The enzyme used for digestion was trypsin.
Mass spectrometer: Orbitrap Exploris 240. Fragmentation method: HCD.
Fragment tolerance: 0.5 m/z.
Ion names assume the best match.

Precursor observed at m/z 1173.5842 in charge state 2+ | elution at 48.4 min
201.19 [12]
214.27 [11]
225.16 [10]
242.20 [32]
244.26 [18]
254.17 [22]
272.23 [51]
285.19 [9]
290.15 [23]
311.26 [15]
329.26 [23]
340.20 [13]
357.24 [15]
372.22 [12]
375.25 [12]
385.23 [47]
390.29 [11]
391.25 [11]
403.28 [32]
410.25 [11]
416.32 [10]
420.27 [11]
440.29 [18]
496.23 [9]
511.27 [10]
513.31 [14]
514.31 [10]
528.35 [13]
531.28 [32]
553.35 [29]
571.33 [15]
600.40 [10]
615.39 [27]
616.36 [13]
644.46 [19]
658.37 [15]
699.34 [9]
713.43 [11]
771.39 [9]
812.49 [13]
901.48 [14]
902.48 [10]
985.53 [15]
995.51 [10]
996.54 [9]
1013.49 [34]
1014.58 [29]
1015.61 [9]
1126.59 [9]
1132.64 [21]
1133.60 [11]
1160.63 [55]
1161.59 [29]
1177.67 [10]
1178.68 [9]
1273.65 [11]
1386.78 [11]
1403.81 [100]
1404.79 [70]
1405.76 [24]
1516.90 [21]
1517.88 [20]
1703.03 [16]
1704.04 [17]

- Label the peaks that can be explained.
  y2 at 244.26, y3 at 391.25, y4 at 528.35, y5 at 615.39, y8 at 901.48, y9 at 1014.58, y10 at 1177.67, y12 at 1403.81, y13 at 1516.90, y15 at 1703.03, b3 at 290.15, b4 at 403.28, b5 at 531.28, b6 at 644.46, y4-NH3 at 511.27, y10-NH3 at 1160.63, b3-H2O at 272.23, b4-H2O at 385.23, b5-H2O at 513.31, b8-H2O at 812.49, a4 at 375.25, b7-H2O or y6-NH3 at 713.43, y5 13C at 616.36, y8 13C at 902.48, y9 13C at 1015.61, y10-NH3 13C at 1161.59, y10 13C at 1178.68, y12 13C at 1404.79, y13 13C at 1517.88, y15 13C at 1704.04

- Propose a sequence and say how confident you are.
  DSSLQISVIPEYLGNDSHFPK
P(correct): 0.99